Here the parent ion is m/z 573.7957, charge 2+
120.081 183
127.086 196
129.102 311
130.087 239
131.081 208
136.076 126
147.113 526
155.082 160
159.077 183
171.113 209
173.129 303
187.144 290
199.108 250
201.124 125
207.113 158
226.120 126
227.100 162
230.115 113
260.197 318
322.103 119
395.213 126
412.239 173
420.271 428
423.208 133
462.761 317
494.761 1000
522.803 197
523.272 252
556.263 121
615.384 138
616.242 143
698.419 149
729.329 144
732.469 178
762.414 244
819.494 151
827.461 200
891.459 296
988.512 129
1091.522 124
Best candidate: TGPEM(ox)QNILK, probability 0.99
Chemical formula: C48H83N13O17S; Explained intensity: 54%; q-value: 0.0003; Protein: Multiple inositol polyphosphate phosphatase 1 (MINPP1, Q9UNW1); Organism: Homo sapiens; Measured neutral mass: 1145.577 Da; Order not shown by the fragments: Q6-I8
Peaks accounted for: 129.10 -> y1-H2O+, 130.09 -> y1-NH3+, 131.08 -> a2+, 147.11 -> y1+, 159.08 -> b2+, 260.20 -> y2+, 462.76 -> y8-CH4SO++, 494.76 -> y8++, 523.27 -> y9++, 615.38 -> y5+, 616.24 -> internal-PEM(ox)QN, 698.42 -> y6-CH4SO+, 729.33 -> internal-PEM(ox)QNI, 762.41 -> y6+, 827.46 -> y7-CH4SO+, 891.46 -> y7+, 988.51 -> y8+

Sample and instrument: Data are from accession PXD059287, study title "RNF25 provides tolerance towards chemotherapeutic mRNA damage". Sampled organism(s): Homo sapiens. Experimental condition: strain: HAP1; material: cells; dose: 5 µM; time: 4 hours; extract: diGly (ubiquitin remnant) peptide enrichment. The enzyme used for digestion was trypsin. Spectra from Q Exactive Plus, fragmentation method HCD.